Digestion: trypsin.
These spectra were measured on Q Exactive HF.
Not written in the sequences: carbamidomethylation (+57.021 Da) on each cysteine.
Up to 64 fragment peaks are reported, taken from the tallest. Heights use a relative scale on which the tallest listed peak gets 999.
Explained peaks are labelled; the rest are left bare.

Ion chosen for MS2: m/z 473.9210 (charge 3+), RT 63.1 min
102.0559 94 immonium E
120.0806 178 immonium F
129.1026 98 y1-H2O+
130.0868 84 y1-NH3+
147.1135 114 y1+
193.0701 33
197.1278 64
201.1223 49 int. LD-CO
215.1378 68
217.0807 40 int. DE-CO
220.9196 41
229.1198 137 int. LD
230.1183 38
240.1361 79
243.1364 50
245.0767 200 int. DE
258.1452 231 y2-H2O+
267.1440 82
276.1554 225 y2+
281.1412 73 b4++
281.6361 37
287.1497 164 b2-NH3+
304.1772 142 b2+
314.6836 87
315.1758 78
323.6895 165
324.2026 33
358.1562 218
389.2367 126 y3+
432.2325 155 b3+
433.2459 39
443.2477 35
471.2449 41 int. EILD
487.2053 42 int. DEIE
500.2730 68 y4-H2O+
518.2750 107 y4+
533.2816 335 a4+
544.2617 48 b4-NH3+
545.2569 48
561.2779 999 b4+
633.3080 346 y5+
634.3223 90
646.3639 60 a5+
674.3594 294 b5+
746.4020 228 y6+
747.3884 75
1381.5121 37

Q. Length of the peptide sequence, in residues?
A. Number of residues: 11.

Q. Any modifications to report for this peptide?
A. No.

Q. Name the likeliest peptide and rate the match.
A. FRQEILDEIEK (0.99)

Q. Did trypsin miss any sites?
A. Cleavage was missed after R2, for a total of 1.

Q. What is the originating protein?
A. Isoleucine--tRNA ligase (ileS, Q04JB0, Streptococcus pneumoniae), residues 419 to 429.

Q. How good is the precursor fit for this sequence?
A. That is an error of +0.4 ppm, since the calculated m/z is 473.9208.

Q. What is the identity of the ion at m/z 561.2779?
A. The signal at m/z 561.2779 corresponds to b4+, namely the first 4 residues (FRQE), charge 1+.